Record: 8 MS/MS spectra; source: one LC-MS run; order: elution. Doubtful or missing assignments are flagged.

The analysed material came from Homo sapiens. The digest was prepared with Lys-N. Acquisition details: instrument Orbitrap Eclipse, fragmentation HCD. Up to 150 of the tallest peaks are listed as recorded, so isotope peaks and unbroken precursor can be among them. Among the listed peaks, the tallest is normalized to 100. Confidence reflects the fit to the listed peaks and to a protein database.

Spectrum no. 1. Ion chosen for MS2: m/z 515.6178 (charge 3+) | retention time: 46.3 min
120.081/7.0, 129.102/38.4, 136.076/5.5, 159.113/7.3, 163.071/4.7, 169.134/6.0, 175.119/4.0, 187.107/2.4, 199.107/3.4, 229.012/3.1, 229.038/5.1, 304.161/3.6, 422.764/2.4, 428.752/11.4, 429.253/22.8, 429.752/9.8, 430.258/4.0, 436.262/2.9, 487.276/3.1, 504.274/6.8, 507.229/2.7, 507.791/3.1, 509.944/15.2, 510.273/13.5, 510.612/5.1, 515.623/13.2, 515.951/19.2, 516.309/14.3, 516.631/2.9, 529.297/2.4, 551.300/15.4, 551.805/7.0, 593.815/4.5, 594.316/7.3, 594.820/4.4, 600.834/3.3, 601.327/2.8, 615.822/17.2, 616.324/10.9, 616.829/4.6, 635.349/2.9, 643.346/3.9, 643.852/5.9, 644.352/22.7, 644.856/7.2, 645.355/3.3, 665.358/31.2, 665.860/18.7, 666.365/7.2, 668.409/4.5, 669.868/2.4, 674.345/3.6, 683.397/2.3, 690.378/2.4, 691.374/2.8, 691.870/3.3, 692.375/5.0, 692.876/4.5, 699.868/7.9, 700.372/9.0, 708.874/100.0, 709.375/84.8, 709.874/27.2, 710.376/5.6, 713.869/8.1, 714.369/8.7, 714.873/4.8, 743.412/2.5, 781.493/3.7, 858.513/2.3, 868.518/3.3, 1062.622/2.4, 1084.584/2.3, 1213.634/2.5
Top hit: KSVESALRQLERE
Est. probability: 0.99
Chemical formula: C64H113N21O23; Monoisotopic mass: 1543.8318 Da; Precursor mass error: -0.2 ppm; Share of listed intensity explained: 53%; Bond coverage: 7 of 12; Precursor neutral mass: 1543.832 Da; Order taken from the database: A6-R8, Q9-E11, R12-E13
Identified fragments: 159.11 [int. SV-CO] | 187.11 [int. SV] | 199.11 [b2-NH3] | 304.16 [y2] | 507.79 [y8++] | 509.94 [prec-NH3+++] | 551.30 [y9++] | 551.81 [y9++ isotope] | 615.82 [y10++] | 616.32 [y10++ isotope] | 616.83 [y10++ 2nd isotope] | 665.36 [y11++] | 665.86 [y11++ isotope] | 666.37 [y11++ 2nd isotope] | 674.35 [y5] | 699.87 [y12-H2O++] | 700.37 [y12-H2O++ isotope] | 708.87 [y12++] | 709.38 [y12++ isotope] | 709.87 [y12++ 2nd isotope] | 710.38 [y12++ 3rd isotope] | 1084.58 [y9-NH3]

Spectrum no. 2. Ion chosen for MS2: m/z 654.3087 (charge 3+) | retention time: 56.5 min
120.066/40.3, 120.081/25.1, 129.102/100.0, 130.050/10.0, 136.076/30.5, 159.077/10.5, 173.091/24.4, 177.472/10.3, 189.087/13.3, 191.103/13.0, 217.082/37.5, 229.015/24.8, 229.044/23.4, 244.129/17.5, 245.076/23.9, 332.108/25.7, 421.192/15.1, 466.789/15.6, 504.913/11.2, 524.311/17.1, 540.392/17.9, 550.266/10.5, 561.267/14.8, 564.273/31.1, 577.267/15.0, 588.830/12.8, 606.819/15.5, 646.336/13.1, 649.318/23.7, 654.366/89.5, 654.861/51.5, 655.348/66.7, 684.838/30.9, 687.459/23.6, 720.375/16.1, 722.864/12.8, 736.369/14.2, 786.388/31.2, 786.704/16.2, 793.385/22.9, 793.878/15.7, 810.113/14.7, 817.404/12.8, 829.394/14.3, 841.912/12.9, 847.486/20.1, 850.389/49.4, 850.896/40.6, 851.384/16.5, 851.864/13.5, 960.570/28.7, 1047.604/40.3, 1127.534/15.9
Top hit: KENRLC(+57.02)YYIGATDDAAT
Est. probability: 0.90
Chemical formula: C83H129N23O30S; Monoisotopic mass: 1959.8996 Da; Precursor mass error: +2.4 ppm; Share of listed intensity explained: 26%; Bond coverage: 6 of 16; Precursor neutral mass: 1959.904 Da; Order taken from the database: K1-Y8, I9-G10, T12-D14
Identified fragments: 120.07 [y1] | 136.08 [Y immonium] | 173.09 [y2-H2O] | 191.10 [y2] | 244.13 [y3-H2O] | 332.11 [int. TDD] | 564.27 [b8++] | 649.32 [b10++] | 684.84 [b11++] | 850.39 [b14++] | 850.90 [b14++ isotope] | 1127.53 [b8]

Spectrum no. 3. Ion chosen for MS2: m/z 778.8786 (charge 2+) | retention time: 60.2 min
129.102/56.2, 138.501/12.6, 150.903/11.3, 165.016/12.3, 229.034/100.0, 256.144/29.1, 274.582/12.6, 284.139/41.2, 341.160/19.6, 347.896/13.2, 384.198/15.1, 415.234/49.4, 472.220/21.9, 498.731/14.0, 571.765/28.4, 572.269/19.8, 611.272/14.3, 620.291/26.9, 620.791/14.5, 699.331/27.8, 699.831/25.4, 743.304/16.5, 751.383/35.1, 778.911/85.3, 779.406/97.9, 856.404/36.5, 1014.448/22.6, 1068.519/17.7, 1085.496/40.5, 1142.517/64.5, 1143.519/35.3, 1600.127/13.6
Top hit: KC(+57.02)TTDHISAAGPWL
Est. probability: 0.99
Chemical formula: C68H105N19O21S; Monoisotopic mass: 1555.7453 Da; Precursor mass error: -1.7 ppm; Share of listed intensity explained: 47%; Bond coverage: 7 of 13; Precursor neutral mass: 1555.743 Da; Order taken from the database: K1-H6, W13-L14
Identified fragments: 256.14 [int. PW-CO] | 284.14 [int. PW] | 341.16 [int. GPW] | 415.23 [y3] | 472.22 [b8++] | 498.73 [b9-H2O++] | 571.77 [b11++] | 572.27 [b11++ isotope] | 620.29 [b12++] | 620.79 [b12++ isotope] | 743.30 [b6] | 856.40 [b7] | 1014.45 [b9] | 1085.50 [b10] | 1142.52 [b11] | 1143.52 [b11 isotope]

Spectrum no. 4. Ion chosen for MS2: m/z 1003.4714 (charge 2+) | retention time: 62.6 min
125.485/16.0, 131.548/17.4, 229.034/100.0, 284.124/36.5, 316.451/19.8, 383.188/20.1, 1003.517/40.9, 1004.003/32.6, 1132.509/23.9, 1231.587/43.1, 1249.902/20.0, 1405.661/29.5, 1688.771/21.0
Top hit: KEFQDAGEQVVSSPADVAE
Est. probability: 0.60
Other contenders: other (confidence 0.40)
Precursor neutral mass: 2004.928 Da
Identified fragments: 284.12 [int. PAD] | 1132.51 [b10] | 1231.59 [b11] | 1405.66 [b13] | 1688.77 [b16]

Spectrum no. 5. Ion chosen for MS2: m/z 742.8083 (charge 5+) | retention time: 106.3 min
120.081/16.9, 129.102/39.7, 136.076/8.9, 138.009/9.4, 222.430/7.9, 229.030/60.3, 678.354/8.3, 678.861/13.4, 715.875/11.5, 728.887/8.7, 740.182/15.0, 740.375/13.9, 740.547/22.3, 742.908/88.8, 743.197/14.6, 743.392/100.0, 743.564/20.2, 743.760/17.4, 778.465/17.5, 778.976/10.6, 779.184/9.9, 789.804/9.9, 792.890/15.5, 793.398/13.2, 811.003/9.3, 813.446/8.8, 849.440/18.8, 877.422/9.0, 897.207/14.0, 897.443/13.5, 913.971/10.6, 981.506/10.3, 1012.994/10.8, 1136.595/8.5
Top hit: KSELNRLQQEETQLEQSIQAGRVQLETIIKSL
Est. probability: 0.60
Other contenders: other (confidence 0.40)
Precursor neutral mass: 3709.005 Da
Identified fragments: 678.35 [b11++] | 678.86 [b11++ isotope] | 728.89 [b12++] | 778.47 [y14++] | 792.89 [b13++] | 793.40 [b13++ isotope] | 849.44 [b14++] | 913.97 [b15++] | 1012.99 [b17-NH3++]

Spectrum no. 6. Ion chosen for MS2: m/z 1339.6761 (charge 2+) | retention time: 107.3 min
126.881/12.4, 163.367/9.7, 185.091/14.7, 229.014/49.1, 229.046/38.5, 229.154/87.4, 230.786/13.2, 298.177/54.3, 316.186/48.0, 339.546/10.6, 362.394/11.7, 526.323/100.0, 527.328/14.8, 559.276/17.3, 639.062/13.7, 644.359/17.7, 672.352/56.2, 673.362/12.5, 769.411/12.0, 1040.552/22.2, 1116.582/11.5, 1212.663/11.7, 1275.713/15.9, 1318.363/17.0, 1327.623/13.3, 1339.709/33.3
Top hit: KSDVEIPATVTAFSFEDDTVPLSPL
Est. probability: 0.90
Chemical formula: C121H188N26O42; Monoisotopic mass: 2677.3374 Da; Precursor mass error: +0.1 ppm; Share of listed intensity explained: 63%; Bond coverage: 8 of 24; Precursor neutral mass: 2677.338 Da; Order taken from the database: K1-E5, A8-V10, T11-A12, F13-V20, P21-L22, P24-L25
Identified fragments: 185.09 [int. SP] | 229.15 [y2] | 298.18 [y3-H2O] | 316.19 [y3] | 526.32 [y5] | 527.33 [y5 isotope] | 559.28 [b5] | 644.36 [a6] | 672.35 [b6] | 769.41 [b7] | 1040.55 [b10] | 1212.66 [b12]

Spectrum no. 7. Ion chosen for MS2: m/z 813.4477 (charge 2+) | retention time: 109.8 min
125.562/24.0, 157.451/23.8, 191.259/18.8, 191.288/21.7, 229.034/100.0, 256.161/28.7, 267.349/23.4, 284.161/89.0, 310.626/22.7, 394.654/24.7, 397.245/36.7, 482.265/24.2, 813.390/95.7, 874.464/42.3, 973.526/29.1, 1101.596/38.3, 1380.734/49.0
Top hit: (+42.01)-AAVLQQVLERTELN
Est. probability: 0.90
Chemical formula: C70H120N20O24; Monoisotopic mass: 1624.8784 Da; Precursor mass error: +1.5 ppm; Share of listed intensity explained: 45%; Bond coverage: 6 of 13; Precursor neutral mass: 1624.881 Da; Order taken from the database: A1-V3, L8-E12, L13-N14
Identified fragments: 256.16 [a3] | 284.16 [b3] | 397.25 [b4] | 874.46 [y7] | 973.53 [y8] | 1101.60 [y9] | 1380.73 [b12]

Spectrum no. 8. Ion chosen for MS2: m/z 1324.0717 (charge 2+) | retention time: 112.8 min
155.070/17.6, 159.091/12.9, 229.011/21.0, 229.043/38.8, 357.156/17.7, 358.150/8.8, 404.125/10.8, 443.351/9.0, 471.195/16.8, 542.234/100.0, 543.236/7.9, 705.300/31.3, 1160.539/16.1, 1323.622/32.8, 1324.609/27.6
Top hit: (+42.01)-AGWNAYIDNLM(+15.99)ADGTC(+57.02)QDAAIVGY
Est. probability: 0.60
Other contenders: other (confidence 0.40)
Precursor neutral mass: 2646.129 Da
Identified fragments: 159.09 [W immonium] | 357.16 [b3] | 358.15 [int. GWN] | 404.13 [int. C(+57.02)QD] | 471.20 [b4] | 542.23 [b5] | 543.24 [b5 isotope] | 705.30 [b6] | 1160.54 [b10]